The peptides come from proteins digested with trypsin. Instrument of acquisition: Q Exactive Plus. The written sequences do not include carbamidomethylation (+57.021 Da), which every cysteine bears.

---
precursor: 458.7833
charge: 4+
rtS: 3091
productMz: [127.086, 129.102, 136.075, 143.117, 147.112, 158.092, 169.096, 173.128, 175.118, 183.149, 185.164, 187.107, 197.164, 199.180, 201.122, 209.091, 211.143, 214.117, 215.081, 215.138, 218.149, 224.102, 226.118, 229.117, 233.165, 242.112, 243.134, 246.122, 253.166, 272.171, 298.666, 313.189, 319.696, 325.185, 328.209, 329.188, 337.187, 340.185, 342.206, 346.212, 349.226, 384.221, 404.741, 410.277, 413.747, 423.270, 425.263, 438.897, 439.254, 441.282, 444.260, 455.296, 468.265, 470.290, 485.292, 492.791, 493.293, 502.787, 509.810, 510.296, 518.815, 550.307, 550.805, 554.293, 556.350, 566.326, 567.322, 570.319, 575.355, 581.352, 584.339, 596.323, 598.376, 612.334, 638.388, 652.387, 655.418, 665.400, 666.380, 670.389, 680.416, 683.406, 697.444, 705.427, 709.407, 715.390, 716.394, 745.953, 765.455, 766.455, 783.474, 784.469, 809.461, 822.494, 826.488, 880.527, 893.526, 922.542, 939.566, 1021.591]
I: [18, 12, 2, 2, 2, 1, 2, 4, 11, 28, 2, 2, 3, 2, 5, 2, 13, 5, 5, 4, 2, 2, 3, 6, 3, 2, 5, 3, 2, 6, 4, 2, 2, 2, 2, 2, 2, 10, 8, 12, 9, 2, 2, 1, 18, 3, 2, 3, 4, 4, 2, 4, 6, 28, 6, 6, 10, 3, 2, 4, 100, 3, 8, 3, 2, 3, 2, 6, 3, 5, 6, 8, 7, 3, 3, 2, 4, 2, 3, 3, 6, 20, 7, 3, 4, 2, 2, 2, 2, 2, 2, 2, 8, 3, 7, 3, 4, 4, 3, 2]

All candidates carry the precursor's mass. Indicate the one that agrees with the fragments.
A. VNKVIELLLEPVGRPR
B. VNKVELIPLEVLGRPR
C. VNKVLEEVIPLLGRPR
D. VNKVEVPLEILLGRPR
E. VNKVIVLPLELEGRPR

Choice B (VNKVELIPLEVLGRPR).

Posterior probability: 99%
Annotation: 158.09 [y1-NH3], 175.12 [y1], 183.15 [int. IP-CO], 201.12 [int. VE-CO], 211.14 [int. IP], 214.12 [b2], 215.14 [int. EL-CO], 229.12 [int. VE], 243.13 [int. EL], 272.17 [y2], 325.19 [b3-NH3], 340.19 [int. PLE], 342.21 [b6 2+], 346.21 [y9 3+], 349.23 [y6 2+], 404.74 [y7-H2O 2+], 413.75 [y7 2+], 423.27 [b4-H2O], 439.25 [int. PLEV], 441.28 [b4], 468.27 [y4-NH3], 470.29 [y8 2+], 485.29 [y4], 509.81 [y9-H2O 2+], 510.30 [y9-NH3 2+], 518.82 [y9 2+], 570.32 [b5], 575.36 [y10 2+], 581.35 [y5-NH3], 598.38 [y5], 665.40 [b6-H2O], 666.38 [b6-NH3], 680.42 [y6-NH3], 683.41 [b6], 697.44 [y6], 745.95 [y13 2+], 809.46 [y7-NH3], 826.49 [y7], 922.54 [y8-NH3], 939.57 [y8]